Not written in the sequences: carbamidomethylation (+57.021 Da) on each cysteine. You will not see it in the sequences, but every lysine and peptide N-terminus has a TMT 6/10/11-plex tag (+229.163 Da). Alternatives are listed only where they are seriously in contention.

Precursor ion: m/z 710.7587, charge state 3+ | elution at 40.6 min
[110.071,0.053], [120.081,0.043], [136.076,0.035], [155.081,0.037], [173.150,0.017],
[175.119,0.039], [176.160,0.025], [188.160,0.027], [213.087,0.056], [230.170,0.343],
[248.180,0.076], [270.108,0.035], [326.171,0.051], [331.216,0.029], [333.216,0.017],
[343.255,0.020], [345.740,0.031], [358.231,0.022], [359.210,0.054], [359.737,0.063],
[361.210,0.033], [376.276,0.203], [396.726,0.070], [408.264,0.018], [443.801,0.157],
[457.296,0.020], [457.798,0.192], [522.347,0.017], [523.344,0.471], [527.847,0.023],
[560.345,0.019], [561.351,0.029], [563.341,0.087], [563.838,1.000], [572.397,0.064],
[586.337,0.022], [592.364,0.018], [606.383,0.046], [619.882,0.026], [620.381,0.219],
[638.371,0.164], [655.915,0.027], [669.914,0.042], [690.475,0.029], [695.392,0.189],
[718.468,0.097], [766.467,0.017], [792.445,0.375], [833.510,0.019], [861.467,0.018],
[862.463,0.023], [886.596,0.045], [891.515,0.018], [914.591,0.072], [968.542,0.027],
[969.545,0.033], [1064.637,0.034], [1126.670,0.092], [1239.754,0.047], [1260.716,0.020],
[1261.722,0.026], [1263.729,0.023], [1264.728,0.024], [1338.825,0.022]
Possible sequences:
  MKPVPDLVPGN(+0.98)FK, probability 99%
PTMs: deamidation on N11
Calculated monoisotopic mass: 2129.2527 Da
Error: +0.7 ppm
Intensity explained: 76%
Bonds covered: 11 of 12
Peak identities: 563.838 = b6^2+, 523.344 = y2, 792.445 = y5, 230.170 = whole tag, 620.381 = b7^2+, 376.276 = y1, 457.798 = b4^2+, 695.392 = y4, 638.371 = y3, 718.468 = b2, 1126.670 = b6, 914.591 = b4, 396.726 = y5^2+, 359.737 = b2^2+, 213.087 = int(PD), 326.171 = int(PDL), 1239.754 = b7, 886.596 = a4, 120.081 = F immonium, 669.914 = b8^2+, 155.081 = int(PG), 270.108 = int(PGN(+0.98)), 361.210 = b1, 690.475 = a2, 1338.825 = b8, 891.515 = y6, 408.264 = b3^2+, 333.216 = a1

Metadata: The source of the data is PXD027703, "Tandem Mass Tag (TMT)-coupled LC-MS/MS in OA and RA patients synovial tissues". The sample under study is from Homo sapiens. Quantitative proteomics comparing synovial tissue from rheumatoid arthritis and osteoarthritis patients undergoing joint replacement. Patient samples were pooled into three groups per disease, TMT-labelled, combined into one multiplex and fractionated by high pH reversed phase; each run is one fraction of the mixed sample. The sample: run type: fraction series; material: synovial tissue; mixed groups: rheumatoid arthritis pools and osteoarthritis pools; extract: high pH reversed-phase peptide fraction. Digestion was done with trypsin. The spectra come from Q Exactive, and fragmentation was by HCD.